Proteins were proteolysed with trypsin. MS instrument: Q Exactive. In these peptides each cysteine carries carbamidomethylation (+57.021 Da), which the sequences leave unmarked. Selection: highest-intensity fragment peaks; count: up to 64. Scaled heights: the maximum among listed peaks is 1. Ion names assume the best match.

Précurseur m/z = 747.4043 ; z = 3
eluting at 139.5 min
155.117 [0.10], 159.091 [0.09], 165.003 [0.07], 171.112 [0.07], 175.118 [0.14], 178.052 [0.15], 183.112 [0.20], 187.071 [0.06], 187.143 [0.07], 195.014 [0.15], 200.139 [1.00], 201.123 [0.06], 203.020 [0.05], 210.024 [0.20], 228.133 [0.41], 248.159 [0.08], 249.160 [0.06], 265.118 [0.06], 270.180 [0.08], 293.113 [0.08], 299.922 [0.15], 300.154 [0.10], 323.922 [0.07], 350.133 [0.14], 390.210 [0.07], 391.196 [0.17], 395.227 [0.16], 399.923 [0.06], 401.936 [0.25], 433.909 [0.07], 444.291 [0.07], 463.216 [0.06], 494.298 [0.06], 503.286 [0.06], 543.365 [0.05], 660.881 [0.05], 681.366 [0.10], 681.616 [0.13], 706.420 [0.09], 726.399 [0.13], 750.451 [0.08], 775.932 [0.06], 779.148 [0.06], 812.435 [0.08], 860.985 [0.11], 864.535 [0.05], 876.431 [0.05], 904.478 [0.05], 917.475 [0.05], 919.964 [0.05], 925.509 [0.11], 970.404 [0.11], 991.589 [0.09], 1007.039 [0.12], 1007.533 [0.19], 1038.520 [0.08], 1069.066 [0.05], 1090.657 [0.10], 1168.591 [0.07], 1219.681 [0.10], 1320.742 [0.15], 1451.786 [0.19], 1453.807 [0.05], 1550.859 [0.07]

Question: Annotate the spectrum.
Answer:
y2 248.16
y3 395.23
y4 494.30
y6 750.45
y8 991.59
y9 1090.66
y11 1320.74
y11^2 660.88
y12 1451.79
y12^2 726.40
y13 1550.86
y13^2 775.93
y15^2 860.99
y16^2 925.51
y17^2 1007.04
b2 228.13
b3 391.20
a2 200.14
int GL 171.11
int EG 187.07
int YE-CO 265.12
int GLV 270.18
int YE 293.11
int EGL 300.15
int YEG 350.13
int LYEG 463.22
y17^2 13C 1007.53

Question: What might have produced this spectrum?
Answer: NLYEGLVMTEVQIQKVFTK
Estimated probability: 0.99

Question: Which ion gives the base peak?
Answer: The peak at m/z 200.139 is assigned to a2, which represents the first 2 residues (NL), charge 1+, minus CO.

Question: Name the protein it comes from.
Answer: GrpE protein homolog 1, mitochondrial (GRPEL1, Q9HAV7, Homo sapiens), residues 139 to 157.

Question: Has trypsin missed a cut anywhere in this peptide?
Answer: After K15; 1 in total.

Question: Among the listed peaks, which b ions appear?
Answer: b2 and b3.